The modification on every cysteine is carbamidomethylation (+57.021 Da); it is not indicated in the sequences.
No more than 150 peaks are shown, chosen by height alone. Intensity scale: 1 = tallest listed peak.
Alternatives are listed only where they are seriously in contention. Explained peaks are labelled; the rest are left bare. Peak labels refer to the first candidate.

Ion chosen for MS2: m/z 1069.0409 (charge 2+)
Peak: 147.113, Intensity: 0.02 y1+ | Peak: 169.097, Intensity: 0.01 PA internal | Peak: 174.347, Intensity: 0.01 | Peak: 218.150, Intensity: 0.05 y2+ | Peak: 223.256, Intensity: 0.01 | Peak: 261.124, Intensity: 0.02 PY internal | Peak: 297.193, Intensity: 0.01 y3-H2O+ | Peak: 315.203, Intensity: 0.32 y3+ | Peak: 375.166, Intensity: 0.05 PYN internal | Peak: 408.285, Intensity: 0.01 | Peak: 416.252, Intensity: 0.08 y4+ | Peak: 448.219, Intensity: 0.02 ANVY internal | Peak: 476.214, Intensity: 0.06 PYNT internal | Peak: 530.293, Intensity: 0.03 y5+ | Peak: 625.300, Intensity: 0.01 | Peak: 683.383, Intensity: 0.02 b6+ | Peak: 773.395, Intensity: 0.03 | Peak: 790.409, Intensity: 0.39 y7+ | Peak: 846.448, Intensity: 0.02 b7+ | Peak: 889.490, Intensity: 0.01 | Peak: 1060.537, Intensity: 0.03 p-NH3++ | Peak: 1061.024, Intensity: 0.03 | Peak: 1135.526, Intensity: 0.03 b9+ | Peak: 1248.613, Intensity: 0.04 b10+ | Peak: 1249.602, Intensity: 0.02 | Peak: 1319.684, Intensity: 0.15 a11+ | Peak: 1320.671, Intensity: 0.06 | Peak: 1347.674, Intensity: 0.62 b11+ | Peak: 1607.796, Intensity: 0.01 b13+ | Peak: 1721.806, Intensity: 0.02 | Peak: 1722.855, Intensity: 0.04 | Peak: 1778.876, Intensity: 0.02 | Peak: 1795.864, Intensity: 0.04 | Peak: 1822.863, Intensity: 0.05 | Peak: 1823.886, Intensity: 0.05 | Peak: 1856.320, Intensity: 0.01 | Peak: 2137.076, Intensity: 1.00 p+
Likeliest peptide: IREANVYCELVPYNTPAK
Confidence in the match: 99%
Other possibilities: none in contention
Precursor mass error: -0.1 ppm | Explained intensity: 88% | Backbone bonds with an ion: 10 of 17 | From protein: GMP synthase [glutamine-hydrolyzing] (guaA, A0A060HM86) | Position in protein: 46-63 | Organism: Nitrososphaera viennensis | Measured neutral mass: 2136.067 Da | Order not fixed by the main ion series: I1-V6, C8-E9, P12-Y13

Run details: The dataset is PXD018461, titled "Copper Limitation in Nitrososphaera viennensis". Organism(s): Nitrososphaera viennensis EN76. The proteins were cleaved with trypsin. Data were collected on Q Exactive Plus. Charge deconvolution was applied to those fragments whose charge was readable.